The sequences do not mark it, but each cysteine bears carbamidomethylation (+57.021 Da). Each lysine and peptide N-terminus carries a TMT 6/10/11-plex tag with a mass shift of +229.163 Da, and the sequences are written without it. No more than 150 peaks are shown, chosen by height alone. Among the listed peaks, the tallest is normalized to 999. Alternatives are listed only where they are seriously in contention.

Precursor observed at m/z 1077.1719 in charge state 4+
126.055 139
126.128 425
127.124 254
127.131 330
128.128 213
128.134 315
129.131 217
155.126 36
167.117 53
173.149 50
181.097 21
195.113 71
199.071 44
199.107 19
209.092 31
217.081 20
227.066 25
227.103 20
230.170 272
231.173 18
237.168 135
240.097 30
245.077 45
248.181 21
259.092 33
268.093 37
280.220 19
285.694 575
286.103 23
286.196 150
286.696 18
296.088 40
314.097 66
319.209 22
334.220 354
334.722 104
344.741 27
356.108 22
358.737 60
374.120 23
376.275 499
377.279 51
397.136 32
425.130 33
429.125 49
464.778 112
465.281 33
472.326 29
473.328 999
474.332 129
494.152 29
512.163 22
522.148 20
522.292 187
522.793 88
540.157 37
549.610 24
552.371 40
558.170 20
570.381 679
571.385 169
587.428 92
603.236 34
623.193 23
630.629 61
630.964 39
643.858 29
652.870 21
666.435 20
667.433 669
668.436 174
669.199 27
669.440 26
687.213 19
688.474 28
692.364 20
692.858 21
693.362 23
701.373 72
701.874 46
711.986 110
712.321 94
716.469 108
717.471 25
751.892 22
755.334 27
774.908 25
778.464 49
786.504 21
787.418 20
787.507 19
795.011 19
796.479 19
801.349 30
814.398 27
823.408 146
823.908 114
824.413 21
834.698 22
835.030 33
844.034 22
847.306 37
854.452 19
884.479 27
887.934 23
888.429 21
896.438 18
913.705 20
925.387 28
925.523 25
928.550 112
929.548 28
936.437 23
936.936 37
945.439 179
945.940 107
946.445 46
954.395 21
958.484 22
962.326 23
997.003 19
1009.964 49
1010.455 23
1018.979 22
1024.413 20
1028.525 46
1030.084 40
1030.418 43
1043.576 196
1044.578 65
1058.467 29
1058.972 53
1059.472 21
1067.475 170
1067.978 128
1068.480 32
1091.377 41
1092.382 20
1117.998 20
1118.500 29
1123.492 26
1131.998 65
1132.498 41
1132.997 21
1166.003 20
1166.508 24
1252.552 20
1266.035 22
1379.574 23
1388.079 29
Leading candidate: KEPDDSRDEDEDEDES(ph)S(ph)EEDS(ph)EDEEPPPK
Confidence in the match: favoured, 80%
Could also be: none
Observed mass: 4304.658 Da
What each peak is:
- 126.128: reporter
- 127.124: reporter
- 127.131: reporter
- 128.128: reporter
- 128.134: reporter
- 129.131: reporter
- 167.117: int PP-CO
- 195.113: int PP
- 199.107: int EP-CO
- 209.092: int EP-H2O
- 217.081: int DE-CO
- 227.066: int DE-H2O
- 227.103: int EP
- 230.170: intact tag
- 231.173: intact tag isotope
- 237.168: y2 2+
- 245.077: int DE
- 259.092: int EE
- 285.694: y3 2+
- 286.196: y3 2+ isotope
- 286.696: y3 2+ 2nd isotope
- 334.220: y4 2+
- 334.722: y4 2+ isotope
- 356.108: int EDE-H2O
- 358.737: b2 2+
- 374.120: int EDE
- 376.275: y1
- 377.279: y1 isotope
- 464.778: b4 2+
- 465.281: b4 2+ isotope
- 473.328: y2
- 474.332: y2 isotope
- 522.292: b5 2+
- 522.793: b5 2+ isotope
- 552.371: y3-H2O
- 570.381: y3
- 571.385: y3 isotope
- 587.428: b1
- 630.629: b12 3+
- 630.964: b12 3+ isotope
- 643.858: b7 2+
- 667.433: y4
- 668.436: y4 isotope
- 669.440: y4 2nd isotope
- 688.474: a2
- 692.364: b8-H2O 2+
- 692.858: b8-NH3 2+
- 693.362: b8-NH3 2+ isotope
- 701.373: b8 2+
- 701.874: b8 2+ isotope
- 711.986: b14 3+
- 712.321: b14 3+ isotope
- 716.469: b2
- 717.471: b2 isotope
- 778.464: y5-H2O
- 796.479: y5
- 814.398: b10-H2O 2+
- 823.408: b10 2+
- 823.908: b10 2+ isotope
- 824.413: b10 2+ 2nd isotope
- 887.934: b11 2+
- 888.429: b11 2+ isotope
- 925.523: y6
- 928.550: b4
- 929.548: b4 isotope
- 936.437: b12-H2O 2+
- 936.936: b12-NH3 2+
- 945.439: b12 2+
- 945.940: b12 2+ isotope
- 946.445: b12 2+ 2nd isotope
- 1009.964: b13 2+
- 1043.576: b5
- 1044.578: b5 isotope
- 1058.467: b14-H2O 2+
- 1058.972: b14-NH3 2+
- 1059.472: b14-NH3 2+ isotope
- 1067.475: b14 2+
- 1067.978: b14 2+ isotope
- 1068.480: b14 2+ 2nd isotope
- 1123.492: b15-NH3 2+
- 1131.998: b15 2+
- 1132.498: b15 2+ isotope
- 1132.997: b15 2+ 2nd isotope

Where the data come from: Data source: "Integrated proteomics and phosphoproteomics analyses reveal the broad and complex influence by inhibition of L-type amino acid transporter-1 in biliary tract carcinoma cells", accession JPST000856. The sample material stems from Homo sapiens. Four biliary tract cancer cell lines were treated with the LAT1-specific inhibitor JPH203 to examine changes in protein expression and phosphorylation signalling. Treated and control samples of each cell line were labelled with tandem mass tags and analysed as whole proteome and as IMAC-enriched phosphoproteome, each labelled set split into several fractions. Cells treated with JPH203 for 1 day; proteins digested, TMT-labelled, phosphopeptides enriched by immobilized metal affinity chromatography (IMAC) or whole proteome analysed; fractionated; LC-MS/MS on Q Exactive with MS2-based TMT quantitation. Experimental condition: strain: HuCCT1; material: biliary tract cancer cells; extract: IMAC phosphopeptide enrichment. Proteolytic enzyme: trypsin. Instrument = Q Exactive.